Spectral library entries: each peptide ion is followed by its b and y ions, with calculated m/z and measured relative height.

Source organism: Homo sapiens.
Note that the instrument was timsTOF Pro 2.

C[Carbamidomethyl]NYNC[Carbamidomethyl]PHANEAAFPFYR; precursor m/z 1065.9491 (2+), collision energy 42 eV
1549.595 = 100% [b13]; 946.329 = 86% [b7]; 1419.680 = 81% [y12]; 582.303 = 64% [y4]; 1017.367 = 48% [b8]; 871.446 = 41% [y7]; 485.251 = 38% [y3]; 1114.532 = 33% [y9]; 1185.569 = 31% [y10]; 438.144 = 20% [b3];
729.372 = 19% [y5]; 1579.711 = 19% [y13]; 712.218 = 16% [b5]

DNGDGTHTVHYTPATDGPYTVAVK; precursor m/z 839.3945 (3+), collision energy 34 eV
649.773 = 100% [b12²⁺]; 609.822 = 40% [y12²⁺]; 599.250 = 32% [b11²⁺]; 834.472 = 28% [y8]; 733.818 = 23% [b14²⁺]; 1029.518 = 23% [y19²⁺]; 475.253 = 20% [y9²⁺]; 317.218 = 19% [y3]; 1218.636 = 18% [y12]; 517.718 = 17% [b10²⁺];
660.346 = 16% [y13²⁺]; 1050.547 = 16% [y10]; 1058.029 = 16% [y20²⁺]; 1319.684 = 14% [y13]; 517.334 = 14% [y5]; 287.099 = 13% [b3]; 870.366 = 12% [b17²⁺]; 560.195 = 11% [b6]; 449.188 = 11% [b9²⁺]; 1298.540 = 11% [b12];
246.181 = 10% [y2]; 949.499 = 10% [y9]; 1050.948 = 9% [b20²⁺]; 1121.584 = 9% [y11]; 1144.053 = 8% [y22²⁺]; 402.126 = 7% [b4]; 798.301 = 6% [b8]; 741.877 = 6% [y14²⁺]; 897.370 = 6% [b9]; 1197.492 = 6% [b11];
697.254 = 5% [b7]; 1185.535 = 5% [b23²⁺]; 1115.542 = 5% [y21²⁺]; 910.465 = 4% [y17²⁺]; 459.147 = 3% [b5]; 1136.001 = 3% [b22²⁺]; 1034.429 = 3% [b10]; 1100.483 = 3% [b21²⁺]; 698.300 = 3% [b13²⁺]; 777.451 = 2% [y7];
841.856 = 2% [b16²⁺]

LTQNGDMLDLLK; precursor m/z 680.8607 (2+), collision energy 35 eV
373.281 = 100% [y3]; 1018.524 = 89% [y9]; 1146.582 = 71% [y10]; 847.459 = 66% [y7]; 904.481 = 53% [y8]; 601.392 = 44% [y5]; 260.197 = 29% [y2]; 1101.525 = 28% [b10]; 760.329 = 26% [b7]

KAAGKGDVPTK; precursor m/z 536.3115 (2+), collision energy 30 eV
744.425 = 100% [y7]; 727.410 = 96% [b8]; 943.521 = 86% [y10]; 872.484 = 83% [y9]; 628.341 = 76% [b7]; 271.176 = 69% [b3]; 345.213 = 64% [y3]; 824.462 = 61% [b9]; 801.446 = 46% [y8]; 444.282 = 40% [y4];
616.330 = 32% [y6]; 925.510 = 31% [b10]